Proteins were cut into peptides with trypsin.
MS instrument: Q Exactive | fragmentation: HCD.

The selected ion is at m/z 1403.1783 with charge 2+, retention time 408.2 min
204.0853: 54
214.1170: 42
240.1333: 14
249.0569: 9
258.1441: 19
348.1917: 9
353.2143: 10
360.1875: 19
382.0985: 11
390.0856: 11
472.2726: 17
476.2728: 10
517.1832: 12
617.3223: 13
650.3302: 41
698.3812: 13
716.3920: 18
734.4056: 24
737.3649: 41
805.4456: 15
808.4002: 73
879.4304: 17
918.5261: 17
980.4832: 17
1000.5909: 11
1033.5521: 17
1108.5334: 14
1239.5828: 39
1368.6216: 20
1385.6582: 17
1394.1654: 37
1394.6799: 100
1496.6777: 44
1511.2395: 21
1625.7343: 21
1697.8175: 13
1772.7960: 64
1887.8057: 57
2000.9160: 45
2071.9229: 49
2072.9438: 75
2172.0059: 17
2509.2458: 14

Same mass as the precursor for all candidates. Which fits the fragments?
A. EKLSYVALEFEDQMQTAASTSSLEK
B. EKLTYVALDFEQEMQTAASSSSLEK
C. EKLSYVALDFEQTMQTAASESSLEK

Best fit: B
b and y ion matches: 6 for A, 22 for B and 2 for C.

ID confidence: very high, 99%
Fragment ions:
mz,ion
240.1333,b_2-18
258.1441,b_2
353.2143,b_3-18
472.2726,b_4
476.2728,y_4
617.3223,b_5-18
650.3302,y_6
716.3920,b_6-18
734.4056,b_6
737.3649,y_7
805.4456,b_7
808.4002,y_8
879.4304,y_9
918.5261,b_8
980.4832,y_10
1033.5521,b_9
1108.5334,y_11
1239.5828,y_12
1368.6216,y_13
1394.1654,precursor-18^2
1394.6799,precursor-17^2
1496.6777,y_14
1625.7343,y_15
1697.8175,b_14
1772.7960,y_16
1887.8057,y_17
2000.9160,y_18
2071.9229,y_19